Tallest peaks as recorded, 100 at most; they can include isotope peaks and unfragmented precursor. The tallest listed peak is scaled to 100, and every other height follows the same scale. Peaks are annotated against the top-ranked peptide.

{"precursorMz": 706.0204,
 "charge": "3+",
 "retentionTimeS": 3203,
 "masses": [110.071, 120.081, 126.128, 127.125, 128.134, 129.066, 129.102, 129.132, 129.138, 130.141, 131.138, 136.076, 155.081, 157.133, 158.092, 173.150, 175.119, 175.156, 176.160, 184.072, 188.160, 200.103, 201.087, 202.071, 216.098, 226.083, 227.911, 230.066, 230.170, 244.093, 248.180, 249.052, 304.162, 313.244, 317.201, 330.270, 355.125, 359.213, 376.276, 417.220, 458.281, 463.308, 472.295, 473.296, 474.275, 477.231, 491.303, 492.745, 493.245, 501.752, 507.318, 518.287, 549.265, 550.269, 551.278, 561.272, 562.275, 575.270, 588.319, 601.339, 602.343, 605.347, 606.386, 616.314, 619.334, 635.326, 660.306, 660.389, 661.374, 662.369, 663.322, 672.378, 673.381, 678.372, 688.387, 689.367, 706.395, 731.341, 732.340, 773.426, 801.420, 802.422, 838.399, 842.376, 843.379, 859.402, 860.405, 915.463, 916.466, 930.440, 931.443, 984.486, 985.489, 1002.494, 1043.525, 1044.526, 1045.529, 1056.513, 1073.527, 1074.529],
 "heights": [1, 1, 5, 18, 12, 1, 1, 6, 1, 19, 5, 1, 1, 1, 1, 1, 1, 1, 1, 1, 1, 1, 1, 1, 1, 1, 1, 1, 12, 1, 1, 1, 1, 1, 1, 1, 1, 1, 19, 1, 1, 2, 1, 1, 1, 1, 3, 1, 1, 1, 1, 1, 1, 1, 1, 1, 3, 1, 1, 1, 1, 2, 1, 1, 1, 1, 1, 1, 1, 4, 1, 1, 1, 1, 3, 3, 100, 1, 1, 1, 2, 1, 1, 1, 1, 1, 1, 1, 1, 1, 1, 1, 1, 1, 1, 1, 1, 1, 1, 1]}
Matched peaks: y1 175.119, y3 417.220, y5 660.306, y6 731.341, y7 859.402, y8 930.440, y9 1043.525, b1 359.213, b2 472.295, b3 601.339, b4 672.378, b5 801.420, b6 915.463, b7 1002.494, b8 1073.527, y1-NH3 158.092, y7-NH3 842.376, y10-NH3^2+ 549.265, b7-H2O 984.486, b8-NH3 1056.513, a5 773.426, whole tag 230.170, reporter ion 126.128, reporter ion 127.125, reporter ion 128.134, reporter ion 129.132, reporter ion 129.138, reporter ion 130.141, reporter ion 131.138, b3 isotope 602.343, b4 isotope 673.381, y6 isotope 732.340, b5 isotope 802.422, y7-NH3 isotope 843.379, y7 isotope 860.405, b6 isotope 916.466, y8 isotope 931.443, b7-H2O isotope 985.489, b8 isotope 1074.529
Proposed peptide: [TMT6plex]-ELEAENSALAQANENQR (very high, 99%)
Calculated monoisotopic mass: 2115.0395 Da | Backbone bonds with an ion: 14 of 16 | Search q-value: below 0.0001 | Protein: Nck-associated protein 5-like (NCKAP5L, Q9HCH0) | Location: 39-55 | Species: Homo sapiens | Observed mass: 2115.039 Da | Residues whose order the peaks leave open: N13-E14, N15-Q16

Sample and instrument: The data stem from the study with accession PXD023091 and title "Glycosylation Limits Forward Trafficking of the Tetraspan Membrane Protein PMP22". Organism of origin: Homo sapiens. The sample: strain: HEK293; material: cell lysate; treatment: anti-myc co-immunoprecipitation (PMP22 bait); extract: anti-myc immunoprecipitate; method: TMT 6-plex, MudPIT LC-MS/MS. The protein sample was treated with trypsin for digestion. Spectra were acquired by HCD fragmentation.